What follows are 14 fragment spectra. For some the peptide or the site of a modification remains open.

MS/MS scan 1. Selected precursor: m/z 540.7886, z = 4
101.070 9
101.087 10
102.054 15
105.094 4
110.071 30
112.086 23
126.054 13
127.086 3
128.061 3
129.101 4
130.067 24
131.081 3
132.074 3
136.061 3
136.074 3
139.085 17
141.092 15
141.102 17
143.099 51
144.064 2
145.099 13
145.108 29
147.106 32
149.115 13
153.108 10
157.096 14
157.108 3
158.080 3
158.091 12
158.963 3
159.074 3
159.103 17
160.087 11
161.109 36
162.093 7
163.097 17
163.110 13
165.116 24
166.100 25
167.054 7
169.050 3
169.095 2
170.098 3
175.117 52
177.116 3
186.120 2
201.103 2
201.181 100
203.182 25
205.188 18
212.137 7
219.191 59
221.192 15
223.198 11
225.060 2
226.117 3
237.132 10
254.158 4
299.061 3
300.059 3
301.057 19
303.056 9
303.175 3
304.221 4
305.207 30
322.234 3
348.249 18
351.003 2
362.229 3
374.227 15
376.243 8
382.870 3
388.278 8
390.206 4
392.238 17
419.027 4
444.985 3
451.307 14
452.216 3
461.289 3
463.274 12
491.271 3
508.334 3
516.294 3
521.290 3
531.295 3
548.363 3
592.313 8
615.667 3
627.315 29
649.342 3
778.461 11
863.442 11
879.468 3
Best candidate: (itraq8)-SAEGTK(itraq8)PRPAS(ph)SQR (85%) or something else (15%)
Precursor error: -2.6 ppm
Share of listed intensity explained: 17%
Bonds covered: 7 of 13
Protein: AT23443p (Dmel\CG14763, Q7K035)
Order not shown by the fragments: T5-S11
Annotation: 175.117 = y1, 627.315 = y6-98, 112.086 = imm R-17, 392.238 = b1, 102.054 = imm E, 158.091 = y1-17, 463.274 = b2, 101.070 = imm Q, 592.313 = b3, 390.206 = y3, 303.175 = y2, 649.342 = b4, 157.108 = y1-18, 516.294 = precursor-98^4

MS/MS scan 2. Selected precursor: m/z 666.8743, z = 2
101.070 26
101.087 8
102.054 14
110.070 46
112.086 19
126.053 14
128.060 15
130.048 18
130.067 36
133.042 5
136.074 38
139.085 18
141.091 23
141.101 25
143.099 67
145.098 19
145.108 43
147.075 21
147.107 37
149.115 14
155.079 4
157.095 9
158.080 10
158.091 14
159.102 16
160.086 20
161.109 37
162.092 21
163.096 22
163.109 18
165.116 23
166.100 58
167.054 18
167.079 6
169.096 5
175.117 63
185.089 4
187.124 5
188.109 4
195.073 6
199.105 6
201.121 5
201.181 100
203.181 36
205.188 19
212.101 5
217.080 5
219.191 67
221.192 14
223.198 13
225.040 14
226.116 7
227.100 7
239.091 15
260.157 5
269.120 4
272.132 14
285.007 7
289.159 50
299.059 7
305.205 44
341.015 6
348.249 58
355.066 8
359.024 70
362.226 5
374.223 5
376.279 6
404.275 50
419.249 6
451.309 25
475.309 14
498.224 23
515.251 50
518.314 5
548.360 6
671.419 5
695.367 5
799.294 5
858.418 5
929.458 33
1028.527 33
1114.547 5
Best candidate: (itraq8)-VATLEPENR (99%)
Precursor error: -0.9 ppm
Share of listed intensity explained: 21%
Bonds covered: 5 of 8
Protein: peptidylprolyl isomerase (zda, Q7K3D4)
Order not shown by the fragments: T3-E5, P6-E7
Annotation: 175.117 = y1, 289.159 = y2, 404.275 = b1, 515.251 = y4, 929.458 = y8, 498.224 = y4-17, 112.086 = imm R-17, 158.091 = y1-17, 102.054 = imm E, 272.132 = y2-17, 475.309 = b2, 376.279 = a1, 548.360 = a3, 858.418 = y7

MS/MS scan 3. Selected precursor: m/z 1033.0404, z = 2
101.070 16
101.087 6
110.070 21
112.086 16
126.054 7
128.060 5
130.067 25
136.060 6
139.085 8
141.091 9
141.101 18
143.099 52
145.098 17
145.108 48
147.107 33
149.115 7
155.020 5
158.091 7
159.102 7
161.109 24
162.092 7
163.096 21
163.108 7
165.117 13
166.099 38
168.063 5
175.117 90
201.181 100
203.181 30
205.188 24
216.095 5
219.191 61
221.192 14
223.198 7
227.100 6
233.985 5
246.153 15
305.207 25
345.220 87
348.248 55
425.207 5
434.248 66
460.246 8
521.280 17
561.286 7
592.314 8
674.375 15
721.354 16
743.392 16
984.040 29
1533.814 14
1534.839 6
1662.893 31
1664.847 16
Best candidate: (itraq8)-ESAEAK(itraq8)S(ph)LTDVAR (98%)
Precursor error: -2.5 ppm
Share of listed intensity explained: 35%
Bonds covered: 10 of 12
Protein: LD02979p (RanBP3, Q9VCI7)
Order not shown by the fragments: A5-S7
Annotation: 175.117 = y1, 345.220 = y3, 434.248 = b1, 984.040 = precursor-98^2, 305.207 = intact tag, 521.280 = b2, 721.354 = b4, 743.392 = y7-98, 112.086 = imm R-17, 246.153 = y2, 674.375 = y6, 460.246 = y4, 592.314 = b3, 158.091 = y1-17, 561.286 = y5

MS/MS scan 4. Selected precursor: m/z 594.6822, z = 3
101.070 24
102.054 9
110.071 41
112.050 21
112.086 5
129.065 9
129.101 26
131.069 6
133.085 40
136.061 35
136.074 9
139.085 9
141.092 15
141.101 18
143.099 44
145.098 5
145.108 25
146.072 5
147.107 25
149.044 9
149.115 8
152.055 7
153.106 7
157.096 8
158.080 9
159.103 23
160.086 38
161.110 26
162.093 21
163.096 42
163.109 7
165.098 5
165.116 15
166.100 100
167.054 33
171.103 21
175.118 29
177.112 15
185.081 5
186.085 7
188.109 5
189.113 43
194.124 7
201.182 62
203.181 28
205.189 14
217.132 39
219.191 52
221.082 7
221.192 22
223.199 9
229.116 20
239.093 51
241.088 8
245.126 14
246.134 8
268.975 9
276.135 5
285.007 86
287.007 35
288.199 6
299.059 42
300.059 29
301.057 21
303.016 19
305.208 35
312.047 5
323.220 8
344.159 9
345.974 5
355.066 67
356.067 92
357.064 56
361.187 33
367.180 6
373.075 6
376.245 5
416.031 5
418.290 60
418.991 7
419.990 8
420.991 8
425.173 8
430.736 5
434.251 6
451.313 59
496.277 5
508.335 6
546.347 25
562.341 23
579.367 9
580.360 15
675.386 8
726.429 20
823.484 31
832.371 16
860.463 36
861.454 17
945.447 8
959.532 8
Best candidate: (itraq8)-LQEQGVPFQK(itraq8) (90%)
Precursor error: -2.8 ppm
Share of listed intensity explained: 16%
Bonds covered: 8 of 9
Order not shown by the fragments: Q4-G5
Annotation: 418.290 = b1, 451.313 = y1, 860.463 = b5, 305.208 = intact tag, 823.484 = y4, 546.347 = b2, 101.070 = imm Q, 562.341 = y2-17, 726.429 = y3, 579.367 = y2, 102.054 = imm E, 675.386 = b3, 959.532 = b6

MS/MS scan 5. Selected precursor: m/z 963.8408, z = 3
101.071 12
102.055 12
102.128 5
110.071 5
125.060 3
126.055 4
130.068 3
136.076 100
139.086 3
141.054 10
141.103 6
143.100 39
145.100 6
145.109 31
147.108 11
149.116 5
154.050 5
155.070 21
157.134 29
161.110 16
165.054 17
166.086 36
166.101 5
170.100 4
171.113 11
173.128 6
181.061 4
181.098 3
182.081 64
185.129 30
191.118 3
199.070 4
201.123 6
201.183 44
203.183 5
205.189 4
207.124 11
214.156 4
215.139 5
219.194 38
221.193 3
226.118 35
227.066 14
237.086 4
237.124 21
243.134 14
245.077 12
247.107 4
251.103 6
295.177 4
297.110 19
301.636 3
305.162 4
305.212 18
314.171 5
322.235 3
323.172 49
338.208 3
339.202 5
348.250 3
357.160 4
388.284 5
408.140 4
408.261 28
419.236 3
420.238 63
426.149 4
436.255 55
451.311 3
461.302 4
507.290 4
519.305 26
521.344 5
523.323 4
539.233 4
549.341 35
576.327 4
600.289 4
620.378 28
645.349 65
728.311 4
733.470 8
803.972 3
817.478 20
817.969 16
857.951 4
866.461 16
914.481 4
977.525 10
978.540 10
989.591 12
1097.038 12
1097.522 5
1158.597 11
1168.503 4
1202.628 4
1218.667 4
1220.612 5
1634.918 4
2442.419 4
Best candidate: (itraq8)-DVGS(ph)PTASSIK(itraq8)PPQIIAIEDY (95%)
Precursor error: -1.0 ppm
Share of listed intensity explained: 47%
Bonds covered: 8 of 20
Protein: Uncharacterized protein, isoform C (Rer1, A0A140SRF8)
Order not shown by the fragments: S4-K11, P12-A17
Annotation: 136.076 = imm Y, 645.349 = b4-98, 182.081 = y1, 420.238 = b1, 436.255 = int. PPQI, 323.172 = int. PPQ, 549.341 = int. PPQII, 620.378 = int. PPQIIA, 519.305 = b2, 817.478 = b11-98^2, 297.110 = y2, 305.212 = intact tag, 866.461 = b11^2, 101.071 = imm Q, 102.055 = imm E, 1158.597 = y10, 978.540 = b14-98^2, 339.202 = int. PQI, 314.171 = int. AIE, 408.140 = y3-18, 576.327 = b3, 857.951 = b11-17^2, 914.481 = b7-98, 1168.503 = b9-18, 539.233 = y4, 426.149 = y3, 523.323 = int. PQIIA

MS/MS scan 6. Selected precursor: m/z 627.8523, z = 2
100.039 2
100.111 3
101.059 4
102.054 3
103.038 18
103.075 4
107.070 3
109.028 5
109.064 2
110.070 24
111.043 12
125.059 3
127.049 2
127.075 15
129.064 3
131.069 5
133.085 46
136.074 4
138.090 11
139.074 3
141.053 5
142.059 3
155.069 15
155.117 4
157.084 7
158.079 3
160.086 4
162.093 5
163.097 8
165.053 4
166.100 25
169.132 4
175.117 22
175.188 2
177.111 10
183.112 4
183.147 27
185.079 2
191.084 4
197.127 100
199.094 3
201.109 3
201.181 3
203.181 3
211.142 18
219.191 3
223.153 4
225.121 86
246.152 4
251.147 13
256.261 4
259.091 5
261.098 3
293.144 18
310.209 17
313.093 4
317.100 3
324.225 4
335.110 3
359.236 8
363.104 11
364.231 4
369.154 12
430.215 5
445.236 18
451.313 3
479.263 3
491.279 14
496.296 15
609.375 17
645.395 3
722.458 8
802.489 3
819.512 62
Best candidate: (ac)-S(ph)IIPLLHLAR (99%)
Precursor error: +0.3 ppm
Share of listed intensity explained: 32%
Bonds covered: 7 of 9
Protein: Heat shock protein 27 (Hsp27, P02518)
Order not shown by the fragments: S1-I3
Annotation: 225.121 = b2-98, 819.512 = y7, 110.070 = imm H, 175.117 = y1, 609.375 = y5, 496.296 = y4, 722.458 = y6, 359.236 = y3, 364.231 = int. LLH, 324.225 = int. IIP, 246.152 = y2, 479.263 = y4-17, 802.489 = y7-17

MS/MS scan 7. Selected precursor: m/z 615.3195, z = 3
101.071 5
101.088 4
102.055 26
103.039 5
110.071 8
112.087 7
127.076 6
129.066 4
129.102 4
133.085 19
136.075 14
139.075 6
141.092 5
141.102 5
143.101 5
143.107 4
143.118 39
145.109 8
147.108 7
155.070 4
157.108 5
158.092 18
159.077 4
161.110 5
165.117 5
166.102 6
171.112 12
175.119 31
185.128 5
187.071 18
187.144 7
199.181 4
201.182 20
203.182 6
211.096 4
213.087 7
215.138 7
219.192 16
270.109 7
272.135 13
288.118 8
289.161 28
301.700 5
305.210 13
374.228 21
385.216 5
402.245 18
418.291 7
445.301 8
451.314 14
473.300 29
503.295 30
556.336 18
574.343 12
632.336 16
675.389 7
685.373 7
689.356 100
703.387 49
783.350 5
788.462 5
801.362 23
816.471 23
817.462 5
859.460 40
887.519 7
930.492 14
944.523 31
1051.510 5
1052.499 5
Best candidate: (itraq8)-S(ph)VTELAGIGETLGGR (95%)
Precursor error: -1.5 ppm
Share of listed intensity explained: 67%
Bonds covered: 9 of 14
Protein: Barrier-to-autointegration factor (baf, Q9VLU0)
Order not shown by the fragments: S1-E4, G7-I8
Annotation: 689.356 = y7, 703.387 = b4-98, 859.460 = y9, 143.118 = int. GI-28, 175.119 = y1, 503.295 = y5, 473.300 = b2-98, 289.161 = y3, 102.055 = imm E, 816.471 = b5-98, 801.362 = b4, 402.245 = y4, 187.071 = int. GE, 158.092 = y1-17, 632.336 = y6, 930.492 = y10, 272.135 = y3-17, 305.210 = intact tag, 574.343 = b3-98, 171.112 = int. GI, 288.118 = int. GET, 187.144 = int. TL-28, 112.087 = imm R-17, 215.138 = int. TL, 887.519 = b6-98, 270.109 = int. GET-18, 101.071 = int. AG-28, 385.216 = y4-17, 157.108 = y1-18, 185.128 = int. LA, 783.350 = b4-18, 129.066 = int. AG, 159.077 = int. GE-28

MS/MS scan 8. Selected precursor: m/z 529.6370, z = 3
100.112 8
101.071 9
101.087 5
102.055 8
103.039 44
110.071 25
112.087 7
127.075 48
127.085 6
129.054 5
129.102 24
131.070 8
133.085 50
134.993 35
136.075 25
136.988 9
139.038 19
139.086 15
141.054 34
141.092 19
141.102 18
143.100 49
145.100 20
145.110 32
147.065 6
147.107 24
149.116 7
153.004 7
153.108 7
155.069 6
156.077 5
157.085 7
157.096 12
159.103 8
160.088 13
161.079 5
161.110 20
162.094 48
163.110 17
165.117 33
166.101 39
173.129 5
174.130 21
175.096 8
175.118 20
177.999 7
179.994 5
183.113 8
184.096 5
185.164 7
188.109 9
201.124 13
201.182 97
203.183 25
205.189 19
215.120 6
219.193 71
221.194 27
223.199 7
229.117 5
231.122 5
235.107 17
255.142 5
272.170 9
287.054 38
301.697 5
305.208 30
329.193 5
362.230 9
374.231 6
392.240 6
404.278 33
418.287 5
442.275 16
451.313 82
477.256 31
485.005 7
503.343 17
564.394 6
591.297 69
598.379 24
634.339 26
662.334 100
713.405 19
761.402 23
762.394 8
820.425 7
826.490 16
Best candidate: (itraq8)-GDNAVLDFK(itraq8) (99%)
Precursor error: -2.1 ppm
Share of listed intensity explained: 24%
Bonds covered: 8 of 8
Protein: Signal peptidase complex subunit 3 (Spase22-23, Q9VCA9)
Order not shown by the fragments: none
Annotation: 662.334 = b4, 451.313 = y1, 591.297 = b3, 477.256 = b2, 305.208 = intact tag, 634.339 = a4, 598.379 = y2, 761.402 = b5, 713.405 = y3, 826.490 = y4, 362.230 = b1

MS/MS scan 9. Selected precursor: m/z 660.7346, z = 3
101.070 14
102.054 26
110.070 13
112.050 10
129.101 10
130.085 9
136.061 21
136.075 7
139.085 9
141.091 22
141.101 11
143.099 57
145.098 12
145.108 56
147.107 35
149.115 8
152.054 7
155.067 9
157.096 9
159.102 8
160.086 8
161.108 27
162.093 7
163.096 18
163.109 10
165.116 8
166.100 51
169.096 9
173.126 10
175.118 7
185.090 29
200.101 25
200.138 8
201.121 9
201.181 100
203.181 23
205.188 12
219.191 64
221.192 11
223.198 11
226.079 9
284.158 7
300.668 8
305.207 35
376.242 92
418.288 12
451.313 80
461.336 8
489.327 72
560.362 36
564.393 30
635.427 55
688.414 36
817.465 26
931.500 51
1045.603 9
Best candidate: (itraq8)-AIAQENITTVALK(itraq8) (99%)
Precursor error: -2.9 ppm
Share of listed intensity explained: 41%
Bonds covered: 9 of 12
Protein: Proteasome subunit alpha type-6 (Prosalpha1, Q9XZJ4)
Order not shown by the fragments: I7-V10
Annotation: 376.242 = b1, 451.313 = y1, 489.327 = b2, 635.427 = y3, 931.500 = b6, 560.362 = b3, 688.414 = b4, 305.207 = intact tag, 564.393 = y2, 817.465 = b5, 102.054 = imm E, 101.070 = imm Q, 461.336 = a2

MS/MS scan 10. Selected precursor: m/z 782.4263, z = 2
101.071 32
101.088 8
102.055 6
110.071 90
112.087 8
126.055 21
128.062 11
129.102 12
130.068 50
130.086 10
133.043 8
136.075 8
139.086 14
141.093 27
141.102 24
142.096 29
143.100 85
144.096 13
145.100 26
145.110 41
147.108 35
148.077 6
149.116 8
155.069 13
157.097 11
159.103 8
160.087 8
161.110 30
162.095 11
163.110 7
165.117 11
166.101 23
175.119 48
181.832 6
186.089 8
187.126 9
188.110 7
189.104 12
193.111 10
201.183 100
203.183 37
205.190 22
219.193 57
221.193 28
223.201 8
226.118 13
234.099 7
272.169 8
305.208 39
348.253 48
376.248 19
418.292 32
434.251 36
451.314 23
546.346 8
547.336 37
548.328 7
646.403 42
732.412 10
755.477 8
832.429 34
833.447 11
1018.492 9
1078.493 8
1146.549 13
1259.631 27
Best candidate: (itraq8)-LQADGEC(cam)VVLR (90%)
Precursor error: -0.8 ppm
Share of listed intensity explained: 17%
Bonds covered: 5 of 10
Protein: Protein boule (bol, Q24207)
Order not shown by the fragments: A3-D4, G5-C7, V8-L10
Annotation: 175.119 = y1, 305.208 = intact tag, 832.429 = y7, 418.292 = b1, 101.071 = imm Q, 1146.549 = y10, 732.412 = b4, 1018.492 = y9, 1078.493 = b7, 546.346 = b2, 133.043 = imm C(cam), 112.087 = imm R-17, 102.055 = imm E

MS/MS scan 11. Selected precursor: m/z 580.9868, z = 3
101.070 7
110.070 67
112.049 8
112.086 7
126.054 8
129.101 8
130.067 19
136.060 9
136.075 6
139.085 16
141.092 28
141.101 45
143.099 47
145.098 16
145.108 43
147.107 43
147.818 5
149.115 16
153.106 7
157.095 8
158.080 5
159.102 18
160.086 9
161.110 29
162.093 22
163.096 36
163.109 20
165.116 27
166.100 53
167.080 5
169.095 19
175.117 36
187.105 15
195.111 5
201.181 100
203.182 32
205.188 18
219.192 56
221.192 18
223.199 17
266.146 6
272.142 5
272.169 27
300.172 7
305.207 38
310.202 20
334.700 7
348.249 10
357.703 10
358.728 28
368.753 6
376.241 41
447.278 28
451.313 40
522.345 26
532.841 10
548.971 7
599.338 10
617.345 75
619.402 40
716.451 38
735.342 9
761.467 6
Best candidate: (itraq8)-AAST(ph)PAAAPPAK(itraq8) (55%) or (itraq8)-AAS(ph)TPAAAPPAK(itraq8) (35%)
Protein: Large ribosomal subunit protein eL22 (RpL22, P50887)
Annotation, taking the likeliest candidate: 617.345 = b4-98, 376.241 = b1, 619.402 = y3, 451.313 = y1, 716.451 = y4, 305.207 = intact tag, 358.728 = y4^2, 447.278 = b2, 522.345 = y2, 310.202 = y3^2, 348.249 = a1

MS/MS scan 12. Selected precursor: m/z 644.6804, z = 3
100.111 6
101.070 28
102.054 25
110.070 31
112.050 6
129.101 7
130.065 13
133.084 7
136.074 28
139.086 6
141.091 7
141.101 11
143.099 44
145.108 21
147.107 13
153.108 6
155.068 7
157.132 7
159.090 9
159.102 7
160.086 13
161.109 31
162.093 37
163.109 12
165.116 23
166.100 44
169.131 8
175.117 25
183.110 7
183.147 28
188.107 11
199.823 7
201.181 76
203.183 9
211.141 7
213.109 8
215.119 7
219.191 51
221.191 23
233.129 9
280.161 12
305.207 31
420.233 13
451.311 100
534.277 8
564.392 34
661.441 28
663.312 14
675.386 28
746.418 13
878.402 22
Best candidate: (itraq8)-DNESQPLS(ph)LLK(itraq8) (95%)
Precursor error: -1.7 ppm
Share of listed intensity explained: 27%
Bonds covered: 6 of 10
Protein: LD36341p (Smg5, Q9V414)
Order not shown by the fragments: S4-Q5, P6-L9
Annotation: 451.311 = y1, 564.392 = y2, 305.207 = intact tag, 101.070 = imm Q, 102.054 = imm E, 878.402 = b5, 663.312 = b3, 420.233 = b1, 534.277 = b2

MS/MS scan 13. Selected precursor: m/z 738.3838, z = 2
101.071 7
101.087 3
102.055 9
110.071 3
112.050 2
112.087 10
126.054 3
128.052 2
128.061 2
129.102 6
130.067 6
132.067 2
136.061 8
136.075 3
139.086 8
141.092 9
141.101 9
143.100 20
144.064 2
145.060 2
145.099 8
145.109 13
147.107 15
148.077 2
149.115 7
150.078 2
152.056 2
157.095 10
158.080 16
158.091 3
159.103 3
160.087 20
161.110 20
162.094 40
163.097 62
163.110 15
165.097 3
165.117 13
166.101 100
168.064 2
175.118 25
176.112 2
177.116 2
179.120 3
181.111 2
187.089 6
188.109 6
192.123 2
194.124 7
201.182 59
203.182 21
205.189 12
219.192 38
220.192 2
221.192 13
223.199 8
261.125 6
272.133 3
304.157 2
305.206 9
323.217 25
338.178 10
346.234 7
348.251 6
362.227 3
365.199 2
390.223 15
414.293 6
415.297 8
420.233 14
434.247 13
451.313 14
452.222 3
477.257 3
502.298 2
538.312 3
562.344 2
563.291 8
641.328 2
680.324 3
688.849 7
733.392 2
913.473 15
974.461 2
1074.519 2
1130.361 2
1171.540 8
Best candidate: (itraq8)-EEPGQEVVER (90%)
Precursor error: -2.7 ppm
Share of listed intensity explained: 12%
Bonds covered: 5 of 9
Order not shown by the fragments: P3-E6
Annotation: 175.118 = y1, 913.473 = y8, 434.247 = b1, 112.087 = imm R-17, 305.206 = intact tag, 102.055 = imm E, 563.291 = b2, 101.071 = imm Q, 158.091 = y1-17, 502.298 = y4, 974.461 = b6, 304.157 = y2

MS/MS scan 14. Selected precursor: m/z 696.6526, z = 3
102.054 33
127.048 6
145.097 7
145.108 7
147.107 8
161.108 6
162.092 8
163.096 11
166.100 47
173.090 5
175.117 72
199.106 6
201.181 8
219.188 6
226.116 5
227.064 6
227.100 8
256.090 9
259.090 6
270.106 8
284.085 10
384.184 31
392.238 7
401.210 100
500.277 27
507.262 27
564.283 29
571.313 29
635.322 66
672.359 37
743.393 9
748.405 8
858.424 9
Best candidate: (itraq8)-SDGAIS(ph)GEEDATAVPER (99%)
Precursor error: -0.1 ppm
Share of listed intensity explained: 78%
Bonds covered: 12 of 16
Protein: Golgi-specific brefeldin A-resistance guanine nucleotide exchange factor 1 (garz, A1Z8W8)
Order not shown by the fragments: S6-E9, P15-E16
Annotation: 401.210 = y3, 175.117 = y1, 635.322 = b4, 672.359 = y6, 102.054 = imm E, 384.184 = y3-17, 571.313 = y5, 564.283 = b3, 500.277 = y4, 507.262 = b2, 743.393 = y7, 858.424 = y8, 227.100 = int. PE, 748.405 = b5, 145.097 = int. AT-28, 392.238 = b1, 199.106 = int. PE-28, 259.090 = int. EE, 173.090 = int. AT

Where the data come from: The sample comes from Drosophila melanogaster. The study asks how Wolbachia (wMel) infection changes the phosphoproteome of the male reproductive system of Drosophila melanogaster, in relation to spermatogenesis. Male reproductive systems from Wolbachia-infected flies and uninfected (Wolbachia-free) flies were compared in three biological replicates each using iTRAQ labelling and phosphopeptide enrichment. Recorded for this sample: material: male reproductive system (testis, accessory gland, ejaculatory duct, ejaculatory bulb); extract: TiO2 phosphopeptide enrichment; mixed conditions: Wolbachia wMel-infected and uninfected males, 3 replicates each. Cleaved with trypsin. Instrument = Q Exactive HF; fragmentation = HCD.